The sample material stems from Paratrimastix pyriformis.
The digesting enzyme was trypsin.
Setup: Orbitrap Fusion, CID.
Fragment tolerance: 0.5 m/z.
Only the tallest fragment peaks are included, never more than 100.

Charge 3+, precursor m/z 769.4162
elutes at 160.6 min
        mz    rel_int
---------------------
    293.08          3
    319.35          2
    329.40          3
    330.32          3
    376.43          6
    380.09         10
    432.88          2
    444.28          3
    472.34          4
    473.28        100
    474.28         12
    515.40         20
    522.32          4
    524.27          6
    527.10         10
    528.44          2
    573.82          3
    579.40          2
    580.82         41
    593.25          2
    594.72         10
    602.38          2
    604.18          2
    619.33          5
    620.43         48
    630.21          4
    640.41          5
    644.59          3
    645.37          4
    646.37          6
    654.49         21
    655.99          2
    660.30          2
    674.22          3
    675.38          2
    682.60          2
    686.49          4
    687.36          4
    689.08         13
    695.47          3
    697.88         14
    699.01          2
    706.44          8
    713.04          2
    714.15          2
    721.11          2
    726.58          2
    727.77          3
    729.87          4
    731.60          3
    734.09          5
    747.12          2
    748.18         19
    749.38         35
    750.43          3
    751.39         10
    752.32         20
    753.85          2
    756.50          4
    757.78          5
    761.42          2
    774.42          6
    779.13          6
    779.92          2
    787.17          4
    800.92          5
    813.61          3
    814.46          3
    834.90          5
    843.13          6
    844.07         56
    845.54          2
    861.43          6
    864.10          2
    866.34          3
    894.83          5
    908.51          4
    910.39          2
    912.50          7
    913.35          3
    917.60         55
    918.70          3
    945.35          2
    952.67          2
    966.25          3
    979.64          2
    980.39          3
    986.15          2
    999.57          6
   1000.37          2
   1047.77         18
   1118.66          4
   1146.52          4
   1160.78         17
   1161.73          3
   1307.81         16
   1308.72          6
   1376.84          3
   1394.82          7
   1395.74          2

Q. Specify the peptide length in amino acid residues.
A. Residues: 15.

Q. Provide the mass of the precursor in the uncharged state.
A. The m/z less the proton mass (1.00728), all multiplied by 3, is 2305.227 Da.

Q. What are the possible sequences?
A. (tmt)-TLAMQSWLFSYEFPK(tmt) - 99%

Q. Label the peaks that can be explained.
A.
mz,ion
376.43,y1
444.28,b2
473.28,y2
474.28,y2 13C
515.40,b3
580.82,b8++
620.43,y3
646.37,b4
654.49,b9++
689.08,b10-H2O++
697.88,b10++
749.38,y4
750.43,y4 13C
756.50,b5-H2O
774.42,b5
844.07,b12++
861.43,b6
912.50,y5
913.35,y5 13C
917.60,b13++
999.57,y6
1047.77,b7
1160.78,b8
1161.73,b8 13C
1307.81,b9
1308.72,b9 13C
1394.82,b10
1395.74,b10 13C